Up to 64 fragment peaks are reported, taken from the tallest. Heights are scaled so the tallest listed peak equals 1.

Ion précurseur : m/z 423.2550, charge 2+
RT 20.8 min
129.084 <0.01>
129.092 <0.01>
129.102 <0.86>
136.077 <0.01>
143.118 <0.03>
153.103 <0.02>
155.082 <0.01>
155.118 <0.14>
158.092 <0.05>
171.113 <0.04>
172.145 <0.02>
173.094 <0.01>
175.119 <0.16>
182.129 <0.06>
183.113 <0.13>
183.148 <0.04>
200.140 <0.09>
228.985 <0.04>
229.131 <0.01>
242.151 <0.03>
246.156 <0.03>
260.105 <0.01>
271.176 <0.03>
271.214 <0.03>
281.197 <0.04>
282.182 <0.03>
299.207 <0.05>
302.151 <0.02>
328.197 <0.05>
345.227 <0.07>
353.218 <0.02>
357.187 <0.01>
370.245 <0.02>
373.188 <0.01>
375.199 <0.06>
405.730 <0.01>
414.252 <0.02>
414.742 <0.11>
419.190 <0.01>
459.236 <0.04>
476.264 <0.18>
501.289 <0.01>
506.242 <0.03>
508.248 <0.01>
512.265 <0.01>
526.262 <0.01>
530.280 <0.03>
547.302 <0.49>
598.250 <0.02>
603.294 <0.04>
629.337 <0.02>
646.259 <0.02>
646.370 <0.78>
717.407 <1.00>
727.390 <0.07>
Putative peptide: KAVAMGLR (0.99)
Modifications: none | Calculated mass: 844.4953 Da | Precursor mass error: +0.2 ppm
Annotation:
- int. AV-CO, 143.118
- y(1)-NH3, 158.092
- int. AV, 171.113
- a(2), 172.145
- y(1), 175.119
- b(2)-H2O, 182.129
- b(2)-NH3, 183.113
- b(2), 200.140
- int. AVA, 242.151
- int. AMG, 260.105
- y(2)-NH3, 271.176
- a(3), 271.214
- b(3)-H2O, 281.197
- b(3)-NH3, 282.182
- b(3), 299.207
- int. VAM, 302.151
- y(3)-NH3, 328.197
- y(3), 345.227
- b(4)-NH3, 353.218
- b(4), 370.245
- int. AVAM, 373.188
- prec-H2O++, 414.252
- prec-NH3++, 414.742
- y(4)-NH3, 459.236
- y(4), 476.264
- b(5), 501.289
- y(5)-NH3, 530.280
- y(5), 547.302
- y(6), 646.370
- y(7), 717.407

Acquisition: Experimental condition: organism: Metallosphaera javensis; material: whole cells; treatment: none (host monoculture). The digestion used trypsin. Mass spectrometer: Orbitrap Exploris 480. Fragmentation method: HCD.